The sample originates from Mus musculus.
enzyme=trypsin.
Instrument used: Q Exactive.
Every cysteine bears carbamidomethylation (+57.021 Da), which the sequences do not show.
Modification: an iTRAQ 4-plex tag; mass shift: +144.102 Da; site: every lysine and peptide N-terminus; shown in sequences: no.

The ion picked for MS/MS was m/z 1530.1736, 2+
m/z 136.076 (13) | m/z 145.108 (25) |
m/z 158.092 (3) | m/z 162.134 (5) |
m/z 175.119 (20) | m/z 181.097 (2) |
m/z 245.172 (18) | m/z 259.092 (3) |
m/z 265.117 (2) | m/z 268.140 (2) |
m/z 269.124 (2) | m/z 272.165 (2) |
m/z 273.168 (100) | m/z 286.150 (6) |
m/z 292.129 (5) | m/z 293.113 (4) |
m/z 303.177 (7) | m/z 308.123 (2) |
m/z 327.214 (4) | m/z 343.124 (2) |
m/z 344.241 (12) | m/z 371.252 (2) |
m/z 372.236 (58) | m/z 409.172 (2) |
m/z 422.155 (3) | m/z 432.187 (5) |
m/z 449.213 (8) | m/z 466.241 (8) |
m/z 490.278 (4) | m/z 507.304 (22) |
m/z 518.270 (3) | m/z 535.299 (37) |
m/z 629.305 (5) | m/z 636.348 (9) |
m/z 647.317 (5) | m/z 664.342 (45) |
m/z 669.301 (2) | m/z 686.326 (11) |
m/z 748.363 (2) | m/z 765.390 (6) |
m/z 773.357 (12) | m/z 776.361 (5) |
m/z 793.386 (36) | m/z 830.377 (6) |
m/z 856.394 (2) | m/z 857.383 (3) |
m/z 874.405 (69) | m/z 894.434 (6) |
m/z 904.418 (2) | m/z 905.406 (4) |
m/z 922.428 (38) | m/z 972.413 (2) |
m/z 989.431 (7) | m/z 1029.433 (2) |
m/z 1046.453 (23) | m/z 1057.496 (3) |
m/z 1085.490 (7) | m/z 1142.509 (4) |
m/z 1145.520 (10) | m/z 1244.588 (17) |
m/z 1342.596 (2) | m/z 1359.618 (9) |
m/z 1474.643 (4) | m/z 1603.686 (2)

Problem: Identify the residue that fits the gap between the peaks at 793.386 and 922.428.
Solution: They sit 129.042 apart, and that matches glutamate (E) (residue mass 129.043).

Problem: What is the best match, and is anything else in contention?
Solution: QVYEEEYGSNLEDDVVGDTSGYYQR, probability 99%

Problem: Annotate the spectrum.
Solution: 175.119 = y1 | 303.177 = y2 | 466.241 = y3 | 629.305 = y4 | 686.326 = y5 | 773.357 = y6 | 874.405 = y7 | 989.431 = y8 | 1046.453 = y9 | 1145.520 = y10 | 1244.588 = y11 | 1359.618 = y12 | 1474.643 = y13 | 1603.686 = y14 | 273.168 = b1 | 372.236 = b2 | 535.299 = b3 | 664.342 = b4 | 793.386 = b5 | 922.428 = b6 | 1085.490 = b7 | 1142.509 = b8 | 158.092 = y1-NH3 | 286.150 = y2-NH3 | 449.213 = y3-NH3 | 669.301 = y5-NH3 | 856.394 = y7-H2O | 857.383 = y7-NH3 | 972.413 = y8-NH3 | 1029.433 = y9-NH3 | 1342.596 = y12-NH3 | 518.270 = b3-NH3 | 647.317 = b4-NH3 | 776.361 = b5-NH3 | 904.418 = b6-H2O | 905.406 = b6-NH3 | 245.172 = a1 | 344.241 = a2 | 507.304 = a3 | 636.348 = a4 | 765.390 = a5 | 894.434 = a6 | 1057.496 = a7 | 259.092 = internal EE | 265.117 = internal YE-CO | 292.129 = internal YQ | 293.113 = internal YE | 308.123 = internal YGS | 409.172 = internal TSGY | 422.155 = internal YEE | 136.076 = Imm-Y | 145.108 = cleaved tag

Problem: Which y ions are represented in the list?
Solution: y1, y2, y3, y4, y5, y6, y7, y8, y9, y10, y11, y12, y13 and y14.

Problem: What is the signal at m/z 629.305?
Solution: The peak at m/z 629.305 comes from y4, that is, the last 4 residues (YYQR), charge 1+.

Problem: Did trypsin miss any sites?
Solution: The peptide contains none.